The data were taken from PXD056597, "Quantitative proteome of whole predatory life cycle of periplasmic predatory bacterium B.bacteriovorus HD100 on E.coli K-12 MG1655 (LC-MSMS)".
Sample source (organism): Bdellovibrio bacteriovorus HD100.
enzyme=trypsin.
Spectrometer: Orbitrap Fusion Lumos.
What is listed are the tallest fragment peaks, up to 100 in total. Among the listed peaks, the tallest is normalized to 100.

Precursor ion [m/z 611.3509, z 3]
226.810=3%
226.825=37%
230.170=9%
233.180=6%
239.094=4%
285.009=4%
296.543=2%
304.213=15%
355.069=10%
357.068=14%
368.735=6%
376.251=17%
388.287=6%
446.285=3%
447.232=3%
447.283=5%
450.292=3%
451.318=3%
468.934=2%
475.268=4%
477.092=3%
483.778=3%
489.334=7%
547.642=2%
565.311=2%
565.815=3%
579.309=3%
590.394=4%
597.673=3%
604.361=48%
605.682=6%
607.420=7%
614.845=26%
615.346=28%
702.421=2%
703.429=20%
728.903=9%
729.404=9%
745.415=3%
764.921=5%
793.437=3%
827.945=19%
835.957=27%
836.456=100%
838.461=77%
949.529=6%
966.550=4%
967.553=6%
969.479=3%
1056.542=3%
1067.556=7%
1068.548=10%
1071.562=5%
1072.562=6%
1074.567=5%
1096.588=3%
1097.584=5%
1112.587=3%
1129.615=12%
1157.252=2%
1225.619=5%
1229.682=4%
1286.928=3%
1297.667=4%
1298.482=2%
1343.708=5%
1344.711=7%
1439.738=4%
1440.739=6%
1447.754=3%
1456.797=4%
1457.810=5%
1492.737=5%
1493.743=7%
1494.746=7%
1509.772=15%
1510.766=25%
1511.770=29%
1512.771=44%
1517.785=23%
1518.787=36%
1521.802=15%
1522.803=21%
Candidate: [TMTpro]-ALDVYTEEK[TMTpro]R
Estimated confidence: secure
Molecular formula: C69[13C]14H136N16[15N]4O25
Monoisotopic mass: 1831.0337 Da
Error: -1.5 ppm
Matched intensity: 28%
Bond coverage: 7 of 9
Neutral mass: 1831.031 Da
Peak annotations:
607.420	y2
304.213	y2 2+
368.735	y3 2+
966.550	y5
483.778	y5 2+
1129.615	y6
565.311	y6 2+
614.845	y7 2+
1343.708	y8
1456.797	y9
728.903	y9 2+
376.251	b1
489.334	b2
604.361	b3
703.429	b4
1096.588	b7
1225.619	b8
590.394	y2-NH3
475.268	y5-NH3 2+
1112.587	y6-NH3
949.529	b6-H2O
615.346	y7 2+ isotope
729.404	y9 2+ isotope
1344.711	y8 isotope
1457.810	y9 isotope